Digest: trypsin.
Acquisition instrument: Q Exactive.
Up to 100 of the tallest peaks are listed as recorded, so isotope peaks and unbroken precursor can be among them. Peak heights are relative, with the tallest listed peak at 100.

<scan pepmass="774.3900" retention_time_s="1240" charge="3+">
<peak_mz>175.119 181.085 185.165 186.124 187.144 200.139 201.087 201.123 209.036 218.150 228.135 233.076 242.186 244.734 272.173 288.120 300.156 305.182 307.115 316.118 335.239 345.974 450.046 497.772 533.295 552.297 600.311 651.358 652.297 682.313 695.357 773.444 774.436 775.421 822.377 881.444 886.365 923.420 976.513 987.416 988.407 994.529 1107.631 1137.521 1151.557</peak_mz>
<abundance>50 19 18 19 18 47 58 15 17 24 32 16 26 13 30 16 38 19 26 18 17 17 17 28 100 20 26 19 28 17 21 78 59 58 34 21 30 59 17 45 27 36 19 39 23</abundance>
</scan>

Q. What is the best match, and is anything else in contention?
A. AKGASHVETLINLTSM[Oxidation]M[Oxidation]EASAK
Confidence: 99%
Alternative assignments: n/a

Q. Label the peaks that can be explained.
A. [(200.139, "b(2)+"), (201.123, "y(2)-NH3+"), (218.150, "y(2)+"), (288.120, "internal EAS"), (305.182, "y(3)+"), (497.772, "b(10)++"), (552.297, "b(6)+"), (651.358, "b(7)+"), (652.297, "y(6)+"), (881.444, "b(9)+"), (886.365, "y(8)+"), (923.420, "y(9)-CH4SO+"), (976.513, "b(10)-H2O+"), (987.416, "y(9)+"), (994.529, "b(10)+"), (1107.631, "b(11)+")]